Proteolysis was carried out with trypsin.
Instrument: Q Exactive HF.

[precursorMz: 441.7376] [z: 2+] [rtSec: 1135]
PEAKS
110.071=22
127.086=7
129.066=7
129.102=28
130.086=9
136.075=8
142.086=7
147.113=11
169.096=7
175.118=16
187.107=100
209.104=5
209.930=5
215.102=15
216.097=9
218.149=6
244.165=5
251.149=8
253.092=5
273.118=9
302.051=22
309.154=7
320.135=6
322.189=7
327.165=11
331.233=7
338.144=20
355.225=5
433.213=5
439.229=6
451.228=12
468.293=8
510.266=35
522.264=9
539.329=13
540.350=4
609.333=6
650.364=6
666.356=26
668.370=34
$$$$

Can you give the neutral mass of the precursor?
Neutral mass = 2 × (m/z − 1.00728) = 881.461 Da.

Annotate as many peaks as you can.
147.113 y1 +K, 218.149 y2 +A, 331.233 y3 +L, 468.293 y4 +H, 539.329 y5 +A, 668.370 y6 +E, 215.102 b2 +DV, 129.102 y1-H2O, 130.086 y1-NH3, 650.364 y6-H2O, 187.107 a2, 209.104 int. AH, 251.149 int. HL, 320.135 int. EAH-H2O, 322.189 int. AHL, 338.144 int. EAH, 451.228 int. EAHL, 110.071 immonium H

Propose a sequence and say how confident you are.
DVEAHLAK (very strong)

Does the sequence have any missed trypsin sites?
None present.